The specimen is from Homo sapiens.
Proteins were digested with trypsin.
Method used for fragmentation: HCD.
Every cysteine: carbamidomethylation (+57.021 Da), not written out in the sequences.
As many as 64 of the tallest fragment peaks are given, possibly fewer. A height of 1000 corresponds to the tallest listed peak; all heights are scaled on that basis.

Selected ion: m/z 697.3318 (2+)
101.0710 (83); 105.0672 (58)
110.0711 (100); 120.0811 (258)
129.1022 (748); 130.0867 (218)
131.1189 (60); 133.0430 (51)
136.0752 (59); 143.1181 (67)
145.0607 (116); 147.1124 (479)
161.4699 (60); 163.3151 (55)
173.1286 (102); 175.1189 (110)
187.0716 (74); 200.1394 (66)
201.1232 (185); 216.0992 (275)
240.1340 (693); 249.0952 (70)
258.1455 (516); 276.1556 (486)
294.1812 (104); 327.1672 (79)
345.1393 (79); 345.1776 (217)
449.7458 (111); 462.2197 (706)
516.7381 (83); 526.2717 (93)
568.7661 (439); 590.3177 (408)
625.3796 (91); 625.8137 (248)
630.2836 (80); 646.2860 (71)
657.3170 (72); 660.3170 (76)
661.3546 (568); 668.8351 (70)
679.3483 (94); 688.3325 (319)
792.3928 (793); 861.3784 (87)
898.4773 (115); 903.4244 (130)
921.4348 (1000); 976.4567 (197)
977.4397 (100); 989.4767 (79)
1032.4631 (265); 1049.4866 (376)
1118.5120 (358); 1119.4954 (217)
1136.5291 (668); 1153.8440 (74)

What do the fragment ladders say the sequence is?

The precursor, m/z 697.3318 with charge state 2+, has neutral mass 1392.649 Da.

y ladder, starting at 19.018 for water plus a proton, read from the C-terminus:
y1 147.1124: +128.0946 = K
y2 276.1556: +129.0432 = E
y ion 462.2197: +186.0641 = a gap (could be W, or A + D, or E + G, in either order)
y ion 590.3177: +128.0980 = K
y ion 661.3546: +71.0369 = A
y ion 792.3928: +131.0382 = M
y ion 921.4348: +129.0420 = E
y ion 1049.4866: +128.0518 = Q
y ion 1136.5291: +87.0425 = S
Remaining mass between the last y ion and MH+: 257.13 = a gap (could be A + W, or E + K, in either order)

In the b series, reading runs from the N-terminus and begins at a proton (1.007):
b2 145.0607: +144.0534 = a gap (could be G + S, in either order)
b3 258.1455: +113.0848 = L/I
b4 345.1776: +87.0321 = S
b ion 989.4767: +644.2991 = a stretch of undetermined residues
b ion 1118.5120: +129.0353 = E
How far from the last b ion to MH+ minus water? 257.13 = a gap (could be A + W, or E + K, or R + T, in either order)

Between the cleavages of b 989.4767 and y 462.2197, by the precursor mass: 57.03 = G

Partial sequence: (144.0534 Da)LSQEMAKGEEK. L stands for leucine or isoleucine, which have the same mass.

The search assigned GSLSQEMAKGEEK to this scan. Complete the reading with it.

GS weighs 144.053, for the gap of 144.0534.
Peptide mass: 1392.655 Da (calculated).

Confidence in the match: 0.99
Assignments: 921.43 = y8, 792.39 = y7, 129.10 = y1-H2O, 462.22 = y4, 240.13 = b3-H2O, 1136.53 = y10, 661.35 = y6, 258.15 = b3, 276.16 = y2, 147.11 = y1, 568.77 = y10 2+, 590.32 = y5, 1049.49 = y9, 1118.51 = b11, 688.33 = precursor-H2O 2+, 216.10 = int SQ, 1032.46 = y9-NH3, 130.09 = y1-NH3, 1119.50 = y10-NH3, 345.18 = b4, 201.12 = int SL, 903.42 = y8-H2O, 145.06 = b2, 173.13 = int SL-CO, 101.07 = Q immonium, 516.74 = y9-NH3 2+, 327.17 = b4-H2O, 989.48 = b10, 345.14 = int SQE, 660.32 = y12-NH3 2+, 187.07 = int GE, 200.14 = int AK